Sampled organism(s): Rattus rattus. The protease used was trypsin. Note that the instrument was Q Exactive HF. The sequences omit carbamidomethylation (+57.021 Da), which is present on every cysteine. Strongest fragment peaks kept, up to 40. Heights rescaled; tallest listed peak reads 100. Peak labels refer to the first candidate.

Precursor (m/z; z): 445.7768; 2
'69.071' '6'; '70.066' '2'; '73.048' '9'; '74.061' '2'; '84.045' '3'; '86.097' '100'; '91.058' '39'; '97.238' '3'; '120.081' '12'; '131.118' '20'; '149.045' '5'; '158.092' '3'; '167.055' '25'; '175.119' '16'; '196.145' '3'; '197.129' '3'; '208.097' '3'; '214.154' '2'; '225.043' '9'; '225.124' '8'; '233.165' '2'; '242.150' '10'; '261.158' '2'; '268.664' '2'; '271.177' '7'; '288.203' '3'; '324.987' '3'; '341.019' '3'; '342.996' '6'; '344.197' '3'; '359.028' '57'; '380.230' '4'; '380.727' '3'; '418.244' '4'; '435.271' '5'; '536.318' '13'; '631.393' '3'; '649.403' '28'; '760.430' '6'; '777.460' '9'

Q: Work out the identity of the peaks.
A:
imm. L/I	86.097
y5	649.403
y1	175.119
y4	536.318
imm. F	120.081
b2	242.150
y6	777.460
b2-17	225.124
y2-17	271.177
y6-17	760.430
y3	435.271
y3-17	418.244
y6-18^2	380.230
y1-17	158.092
y2	288.203
imm. Q-17	84.045
y5-18	631.393
internal FL	261.158
y4^2	268.664
a2	214.154
internal FL-28	233.165
imm. T	74.061

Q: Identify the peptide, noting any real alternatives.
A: IQLTFLR, probability 0.99

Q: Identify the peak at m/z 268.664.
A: That's y4^2 at m/z 268.664, in other words the last 4 residues (TFLR), charge 2+.

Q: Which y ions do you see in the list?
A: y1, y2, y3, y4, y5 and y6.

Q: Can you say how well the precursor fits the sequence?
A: m/z (calc) = 445.7765; error = +0.6 ppm.

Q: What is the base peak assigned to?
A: m/z 86.097, ion imm. L/I, the immonium ion of leucine or isoleucine.